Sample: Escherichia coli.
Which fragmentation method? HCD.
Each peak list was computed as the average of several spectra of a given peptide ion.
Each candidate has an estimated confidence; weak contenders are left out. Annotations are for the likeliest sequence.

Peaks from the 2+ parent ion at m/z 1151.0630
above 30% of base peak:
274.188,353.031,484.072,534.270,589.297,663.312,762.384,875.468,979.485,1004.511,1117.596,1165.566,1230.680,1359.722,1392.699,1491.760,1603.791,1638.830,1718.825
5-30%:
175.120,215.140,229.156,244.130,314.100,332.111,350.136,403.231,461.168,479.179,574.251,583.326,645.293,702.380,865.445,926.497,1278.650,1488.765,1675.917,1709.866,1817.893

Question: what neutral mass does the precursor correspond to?
2300.111 Da, obtained as 2 × (m/z − 1.00728).

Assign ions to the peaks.
y3 +QQK 403.231; y5 +GE 589.297; y6 +L 702.380; y7 +Y 865.445; y8 +N 979.485; y9 +W 1165.566; y10 +L 1278.650; y11 +N 1392.699; y12 +V 1491.760; y13 +F 1638.830; y14 +A 1709.866; b3 +ESD 332.111; b4 +F 479.179; b3-H2O 314.100; b4-H2O 461.168; b5-H2O 574.251; b6-H2O 645.293; int(SDF) 350.136

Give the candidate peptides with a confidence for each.
ESDFLAFVNLWNYLGEQQK
Posterior probability: 99%

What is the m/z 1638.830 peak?
m/z 1638.830 = y13; the last 13 residues (FVNLWNYLGEQQK), charge 1+.